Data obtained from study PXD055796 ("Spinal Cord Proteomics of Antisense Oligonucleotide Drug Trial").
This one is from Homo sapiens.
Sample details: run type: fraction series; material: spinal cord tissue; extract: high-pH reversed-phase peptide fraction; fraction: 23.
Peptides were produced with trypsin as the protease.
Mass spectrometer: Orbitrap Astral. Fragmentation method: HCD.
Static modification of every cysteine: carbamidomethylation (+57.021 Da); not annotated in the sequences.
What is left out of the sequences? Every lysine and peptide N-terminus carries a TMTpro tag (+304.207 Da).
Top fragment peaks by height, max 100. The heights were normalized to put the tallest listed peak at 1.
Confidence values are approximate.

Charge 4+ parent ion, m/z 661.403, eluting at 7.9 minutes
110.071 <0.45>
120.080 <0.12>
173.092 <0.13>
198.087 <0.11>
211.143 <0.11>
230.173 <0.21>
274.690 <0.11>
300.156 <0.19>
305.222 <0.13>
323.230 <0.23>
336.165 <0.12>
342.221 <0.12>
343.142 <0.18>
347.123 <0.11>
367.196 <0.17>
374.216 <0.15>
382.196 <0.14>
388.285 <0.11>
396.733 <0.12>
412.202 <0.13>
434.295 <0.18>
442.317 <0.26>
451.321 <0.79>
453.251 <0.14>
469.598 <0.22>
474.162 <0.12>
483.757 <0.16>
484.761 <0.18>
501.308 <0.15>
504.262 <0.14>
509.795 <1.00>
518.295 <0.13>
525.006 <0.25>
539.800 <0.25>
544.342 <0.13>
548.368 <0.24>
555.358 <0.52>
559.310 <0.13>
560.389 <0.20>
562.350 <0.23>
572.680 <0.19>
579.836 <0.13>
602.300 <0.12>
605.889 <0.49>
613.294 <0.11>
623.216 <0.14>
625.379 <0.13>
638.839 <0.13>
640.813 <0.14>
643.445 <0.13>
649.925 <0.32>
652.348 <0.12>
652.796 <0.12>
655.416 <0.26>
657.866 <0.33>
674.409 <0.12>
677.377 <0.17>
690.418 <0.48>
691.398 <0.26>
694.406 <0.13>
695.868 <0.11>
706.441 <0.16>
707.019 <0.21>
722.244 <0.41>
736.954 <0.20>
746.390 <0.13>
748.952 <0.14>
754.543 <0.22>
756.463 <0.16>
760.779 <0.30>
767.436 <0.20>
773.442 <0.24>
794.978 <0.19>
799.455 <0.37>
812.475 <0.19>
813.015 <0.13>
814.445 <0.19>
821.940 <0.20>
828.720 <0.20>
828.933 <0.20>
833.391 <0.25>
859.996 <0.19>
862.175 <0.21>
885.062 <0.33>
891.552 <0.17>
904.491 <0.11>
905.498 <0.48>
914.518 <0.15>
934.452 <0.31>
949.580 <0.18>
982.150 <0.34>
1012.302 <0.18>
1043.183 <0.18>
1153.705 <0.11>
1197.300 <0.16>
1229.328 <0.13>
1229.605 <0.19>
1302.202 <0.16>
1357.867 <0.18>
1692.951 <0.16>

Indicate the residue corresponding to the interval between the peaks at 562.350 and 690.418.
Here the gap is 128.068, a match for glutamine (Q) with its residue mass of 128.059.

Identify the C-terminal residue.
Lysine, K.

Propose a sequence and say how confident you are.
#1 GISQTNLITTVTPEKK, probability 0.99

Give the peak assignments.
y(1)-NH3 = 434.295 | y(2) 2+ = 442.317 | y(1) = 451.321 | b(3)-H2O = 544.342 | y(4) 2+ = 555.358 | b(3) = 562.350 | y(5) 2+ = 605.889 | y(6) 2+ = 655.416 | b(4) = 690.418 | y(8) 2+ = 756.463 | b(5)-H2O = 773.442 | y(9) 2+ = 813.015 | b(6) = 905.498